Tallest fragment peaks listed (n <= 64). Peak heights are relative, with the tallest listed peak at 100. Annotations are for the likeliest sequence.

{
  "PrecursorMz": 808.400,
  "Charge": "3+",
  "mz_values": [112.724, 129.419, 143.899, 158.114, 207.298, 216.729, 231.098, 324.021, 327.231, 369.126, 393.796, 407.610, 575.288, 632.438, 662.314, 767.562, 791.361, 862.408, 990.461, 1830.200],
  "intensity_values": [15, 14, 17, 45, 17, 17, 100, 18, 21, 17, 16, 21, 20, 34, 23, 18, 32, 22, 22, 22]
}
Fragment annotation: {"575.288": "y5", "662.314": "y6", "791.361": "y7", "862.408": "y8", "990.461": "y9", "231.098": "b2"}
Top hit: TELPLTLYLC(+57.02)AGTQAESAQSNR [very likely]
Modifications: carbamidomethylation on C10 | Elemental formula: C102H167N29O37S | Protein: Glutamate-rich WD repeat-containing protein 1 (GRWD1, Q9BQ67) | Measured neutral mass: 2422.178 Da

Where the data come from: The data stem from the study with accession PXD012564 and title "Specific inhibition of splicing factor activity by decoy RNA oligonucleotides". Sample: Homo sapiens. Experimental condition: strain: HEK293; material: nuclear extract; extract: biotinylated RNA oligonucleotide pull-down. Proteins were cut into peptides with trypsin. Data were collected on Q Exactive. Fragments with a clear isotope pattern were recalculated as singly charged ions.